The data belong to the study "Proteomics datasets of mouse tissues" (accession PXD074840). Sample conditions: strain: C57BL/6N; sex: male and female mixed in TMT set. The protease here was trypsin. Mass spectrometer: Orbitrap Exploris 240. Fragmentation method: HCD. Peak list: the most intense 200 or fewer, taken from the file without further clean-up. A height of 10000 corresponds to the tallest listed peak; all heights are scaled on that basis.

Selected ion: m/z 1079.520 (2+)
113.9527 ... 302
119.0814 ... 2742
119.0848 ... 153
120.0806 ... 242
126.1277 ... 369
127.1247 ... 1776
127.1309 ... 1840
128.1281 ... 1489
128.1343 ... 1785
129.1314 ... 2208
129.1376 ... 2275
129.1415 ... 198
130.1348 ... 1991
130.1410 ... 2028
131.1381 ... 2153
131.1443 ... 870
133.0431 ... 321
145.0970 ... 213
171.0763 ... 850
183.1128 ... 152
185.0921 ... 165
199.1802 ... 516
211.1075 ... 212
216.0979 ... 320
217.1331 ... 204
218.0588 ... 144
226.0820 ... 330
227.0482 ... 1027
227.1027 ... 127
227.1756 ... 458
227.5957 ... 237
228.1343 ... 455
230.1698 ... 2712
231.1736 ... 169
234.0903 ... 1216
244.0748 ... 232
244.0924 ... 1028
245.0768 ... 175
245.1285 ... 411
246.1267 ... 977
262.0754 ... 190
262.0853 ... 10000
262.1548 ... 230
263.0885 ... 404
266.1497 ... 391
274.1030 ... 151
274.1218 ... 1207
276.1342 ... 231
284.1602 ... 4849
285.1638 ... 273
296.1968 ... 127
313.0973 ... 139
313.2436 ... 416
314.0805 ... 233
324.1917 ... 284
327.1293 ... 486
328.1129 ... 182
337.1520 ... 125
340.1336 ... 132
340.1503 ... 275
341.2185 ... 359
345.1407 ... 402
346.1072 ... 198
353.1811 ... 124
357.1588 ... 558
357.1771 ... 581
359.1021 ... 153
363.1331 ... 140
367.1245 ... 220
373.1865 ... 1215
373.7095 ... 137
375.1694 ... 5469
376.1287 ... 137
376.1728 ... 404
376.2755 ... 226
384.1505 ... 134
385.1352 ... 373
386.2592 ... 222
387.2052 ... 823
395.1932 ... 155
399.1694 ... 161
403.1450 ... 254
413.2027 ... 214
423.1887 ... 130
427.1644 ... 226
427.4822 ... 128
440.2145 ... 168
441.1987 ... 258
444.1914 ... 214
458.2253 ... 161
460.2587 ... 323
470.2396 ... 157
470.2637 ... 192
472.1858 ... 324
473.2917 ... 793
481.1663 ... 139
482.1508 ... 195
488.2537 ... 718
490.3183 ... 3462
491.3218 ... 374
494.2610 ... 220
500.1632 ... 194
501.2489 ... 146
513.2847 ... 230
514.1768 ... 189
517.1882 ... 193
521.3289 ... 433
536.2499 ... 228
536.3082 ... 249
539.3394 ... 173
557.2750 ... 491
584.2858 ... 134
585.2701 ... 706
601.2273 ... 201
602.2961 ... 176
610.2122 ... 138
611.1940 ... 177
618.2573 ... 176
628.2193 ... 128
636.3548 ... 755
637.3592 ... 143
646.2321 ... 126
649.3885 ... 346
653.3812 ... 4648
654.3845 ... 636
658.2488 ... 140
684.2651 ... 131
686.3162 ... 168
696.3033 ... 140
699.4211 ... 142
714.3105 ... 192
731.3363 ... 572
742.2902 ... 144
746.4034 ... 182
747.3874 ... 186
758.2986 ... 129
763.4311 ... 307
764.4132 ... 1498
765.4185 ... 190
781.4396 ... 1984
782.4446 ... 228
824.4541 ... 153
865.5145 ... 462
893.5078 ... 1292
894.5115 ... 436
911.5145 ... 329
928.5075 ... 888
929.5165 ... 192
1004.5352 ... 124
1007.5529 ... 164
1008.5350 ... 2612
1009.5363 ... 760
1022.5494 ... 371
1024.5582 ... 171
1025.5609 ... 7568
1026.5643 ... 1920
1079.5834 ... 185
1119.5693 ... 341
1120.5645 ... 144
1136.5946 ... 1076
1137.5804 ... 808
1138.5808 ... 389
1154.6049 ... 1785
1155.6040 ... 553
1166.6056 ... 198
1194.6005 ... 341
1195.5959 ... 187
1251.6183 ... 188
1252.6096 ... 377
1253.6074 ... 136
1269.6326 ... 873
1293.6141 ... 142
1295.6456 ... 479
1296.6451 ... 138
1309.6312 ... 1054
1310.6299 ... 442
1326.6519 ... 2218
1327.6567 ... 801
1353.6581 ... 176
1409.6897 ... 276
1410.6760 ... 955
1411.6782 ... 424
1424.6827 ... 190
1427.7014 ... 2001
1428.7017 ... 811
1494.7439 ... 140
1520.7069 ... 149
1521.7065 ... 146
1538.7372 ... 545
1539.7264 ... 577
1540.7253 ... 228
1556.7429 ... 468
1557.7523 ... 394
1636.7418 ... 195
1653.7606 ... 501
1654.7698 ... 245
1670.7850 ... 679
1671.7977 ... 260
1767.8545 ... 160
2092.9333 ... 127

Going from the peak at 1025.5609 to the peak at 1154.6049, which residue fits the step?
The residue matching the gap of 129.0440 is glutamate (E), residue mass 129.0426.

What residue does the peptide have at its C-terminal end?
Asparagine, N.

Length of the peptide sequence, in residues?
16 residues long.

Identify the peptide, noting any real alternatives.
TC[Carbamidomethyl]LLNETGDEPFQYK[TMT6plex]N (99%)

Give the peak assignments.
120.0806 imm F, 126.1277 reporter ion, 127.1247 reporter ion, 127.1309 reporter ion, 128.1281 reporter ion, 128.1343 reporter ion, 129.1314 reporter ion, 129.1376 reporter ion, 129.1415 reporter ion, 130.1348 reporter ion, 130.1410 reporter ion, 131.1381 reporter ion, 131.1443 reporter ion, 133.0431 imm C(cam), 199.1802 int. LL-28, 216.0979 int. NE-28, 217.1331 int. PF-28, 226.0820 int. NE-18, 227.1027 int. EP, 227.1756 int. LL, 228.1343 int. LN, 230.1698 cleaved tag, 231.1736 cleaved tag+i, 234.0903 a2, 244.0748 b2-18, 244.0924 int. NE, 245.0768 int. DE, 245.1285 int. PF, 246.1267 int. C[Carbamidomethyl]L-28, 262.0853 b2, 263.0885 b2+i, 274.1030 int. TGD, 274.1218 int. C[Carbamidomethyl]L, 276.1342 int. FQ, 327.1293 int. NET-18, 341.2185 int. LLN, 345.1407 int. NET, 357.1588 b3-18, 357.1771 int. LNE, 373.1865 int. PFQ, 375.1694 b3, 376.1728 b3+i, 387.2052 int. C[Carbamidomethyl]LL, 403.1450 int. ETGD, 458.2253 int. LNET, 460.2587 a4, 470.2396 b4-18, 470.2637 int. LLNE, 473.2917 y2-17, 488.2537 b4, 490.3183 y2, 491.3218 y2+i, 501.2489 int. C[Carbamidomethyl]LLN, 521.3289 int. YK[TMT6plex], 536.2499 int. PFQY, 584.2858 b5-18, 585.2701 b5-17, 602.2961 b5, 636.3548 y3-17, 637.3592 y3-17+i, 649.3885 int. QYK[TMT6plex], 653.3812 y3, 654.3845 y3+i, 714.3105 b6-17, 731.3363 b6, 763.4311 y4-18, 764.4132 y4-17, 765.4185 y4-17+i, 781.4396 y4, 782.4446 y4+i, 893.5078 int. PFQYK[TMT6plex], 894.5115 int. PFQYK[TMT6plex]+i, 928.5075 y5, 929.5165 y5+i, 1008.5350 y6-17, 1009.5363 y6-17+i, 1025.5609 y6, 1026.5643 y6+i, 1136.5946 y7-18, 1137.5804 y7-17, 1138.5808 y7-17+i, 1154.6049 y7, 1155.6040 y7+i, 1251.6183 y8-18, 1252.6096 y8-17, 1253.6074 y8-17+i, 1269.6326 y8, 1309.6312 y9-17, 1310.6299 y9-17+i, 1326.6519 y9, 1327.6567 y9+i, 1409.6897 y10-18, 1410.6760 y10-17, 1411.6782 y10-17+i, 1427.7014 y10, 1428.7017 y10+i, 1538.7372 y11-18, 1539.7264 y11-17, 1540.7253 y11-17+i, 1556.7429 y11, 1557.7523 y11+i, 1653.7606 y12-17, 1654.7698 y12-17+i, 1670.7850 y12, 1671.7977 y12+i

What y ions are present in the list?
y2, y3, y4, y5, y6, y7, y8, y9, y10, y11 and y12.

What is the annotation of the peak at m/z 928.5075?
m/z 928.5075 represents y5, namely the last 5 residues (FQYKN), charge 1+.

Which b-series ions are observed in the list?
b2, b3, b4, b5 and b6.